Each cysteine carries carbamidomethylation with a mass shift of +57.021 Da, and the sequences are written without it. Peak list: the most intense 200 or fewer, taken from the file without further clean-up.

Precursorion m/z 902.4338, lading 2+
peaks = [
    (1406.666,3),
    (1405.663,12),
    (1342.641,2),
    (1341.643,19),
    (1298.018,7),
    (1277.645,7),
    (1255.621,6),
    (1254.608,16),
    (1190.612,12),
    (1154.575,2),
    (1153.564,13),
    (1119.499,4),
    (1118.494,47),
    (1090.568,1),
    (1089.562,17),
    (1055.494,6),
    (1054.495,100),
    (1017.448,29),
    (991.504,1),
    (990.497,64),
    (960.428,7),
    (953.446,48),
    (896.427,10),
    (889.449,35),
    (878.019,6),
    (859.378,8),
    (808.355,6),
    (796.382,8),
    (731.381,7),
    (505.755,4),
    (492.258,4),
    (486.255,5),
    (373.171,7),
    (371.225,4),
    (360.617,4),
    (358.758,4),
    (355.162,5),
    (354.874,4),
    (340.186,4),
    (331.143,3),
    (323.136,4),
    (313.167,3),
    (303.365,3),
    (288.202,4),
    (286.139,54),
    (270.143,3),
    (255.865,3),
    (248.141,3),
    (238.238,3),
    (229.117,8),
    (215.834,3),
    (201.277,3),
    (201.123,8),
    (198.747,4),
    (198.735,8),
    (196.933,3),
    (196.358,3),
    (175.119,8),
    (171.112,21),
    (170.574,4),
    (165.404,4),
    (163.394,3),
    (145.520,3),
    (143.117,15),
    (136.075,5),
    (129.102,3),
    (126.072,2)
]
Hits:
1. GLDLSTVTGTGM(ox)YGM(ox)IR - firm, 98%
Modified residues: oxidation on M12 and oxidation on M15
Theoretical neutral mass: 1802.8543 Da
Mass error: -0.7 ppm
Share of listed intensity explained: 59%
Backbone bonds with an ion: 10 of 16
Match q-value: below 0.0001
Order not fixed by the main ion series: G1-L2, L4-S5, T6-V7, G11-Y13, G14-M15
Ions assigned: 1054.495 [y10-CH4SO], 286.139 [b3], 953.446 [y9-CH4SO], 1118.494 [y10], 1017.448 [y9], 171.112 [b2], 1341.643 [y13-CH4SO], 1254.608 [y12-CH4SO], 143.117 [a2], 1153.564 [y11-CH4SO], 896.427 [y8-CH4SO], 859.378 [y7], 175.119 [y1], 960.428 [y8], 1255.621 [y12-CH4SO M+1], 1055.494 [y10-CH4SO M+1], 136.075 [immonium Y], 486.255 [b5], 288.202 [y2], 1119.499 [y10 M+1], 492.258 [y4], 1154.575 [y11-CH4SO M+1], 1342.641 [y13-CH4SO M+1]

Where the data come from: Sample organism: Schistosoma mansoni. Sample details: material: esophageal fragment of adult worm; time: adult, 45 days after mouse infection. Proteolytic enzyme: trypsin. The peptides were measured on Q Exactive HF.